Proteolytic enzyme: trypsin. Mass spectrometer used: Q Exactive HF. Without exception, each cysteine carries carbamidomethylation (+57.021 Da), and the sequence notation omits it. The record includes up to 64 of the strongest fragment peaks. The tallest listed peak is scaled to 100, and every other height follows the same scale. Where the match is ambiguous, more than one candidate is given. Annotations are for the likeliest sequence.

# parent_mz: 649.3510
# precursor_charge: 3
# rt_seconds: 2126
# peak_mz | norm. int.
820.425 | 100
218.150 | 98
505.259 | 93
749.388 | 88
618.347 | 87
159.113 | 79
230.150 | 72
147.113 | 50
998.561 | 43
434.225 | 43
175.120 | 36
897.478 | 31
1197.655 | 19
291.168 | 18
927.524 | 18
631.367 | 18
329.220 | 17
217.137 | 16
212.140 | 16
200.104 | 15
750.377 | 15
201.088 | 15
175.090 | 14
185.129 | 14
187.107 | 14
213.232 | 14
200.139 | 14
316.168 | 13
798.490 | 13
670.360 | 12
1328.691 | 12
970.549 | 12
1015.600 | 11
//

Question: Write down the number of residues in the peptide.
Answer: Length: 18 residues.

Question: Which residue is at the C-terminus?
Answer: Residue: lysine (K).

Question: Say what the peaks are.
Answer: 147.113 [y1 +K], 218.150 [y2 +A], 434.225 [y4 +SE], 505.259 [y5 +A], 618.347 [y6 +I], 749.388 [y7 +M], 820.425 [y8 +A], 230.150 [b2 +TK], 329.220 [b3 +V], 798.490 [b7], 927.524 [b8 +E], 998.561 [b9 +A], 1197.655 [b11 +QA], 1328.691 [b12 +M], 200.139 [y2-H2O], 212.140 [b2-H2O], 185.129 [internal IA], 200.104 [internal AQ], 201.088 [internal AE], 316.168 [internal AMI]

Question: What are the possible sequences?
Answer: {"TKVLRAEEAQAMIASEAK": 0.99}

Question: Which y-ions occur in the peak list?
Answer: y1, y2, y4, y5, y6, y7 and y8.

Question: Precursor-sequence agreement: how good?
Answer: Using the theoretical m/z of 649.3507, one obtains an error of +0.5 ppm.

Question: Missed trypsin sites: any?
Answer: 2 in total, after K2 and R5.

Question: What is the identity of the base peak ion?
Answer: m/z 820.425 is y8: the last 8 residues (AMIASEAK), charge 1+.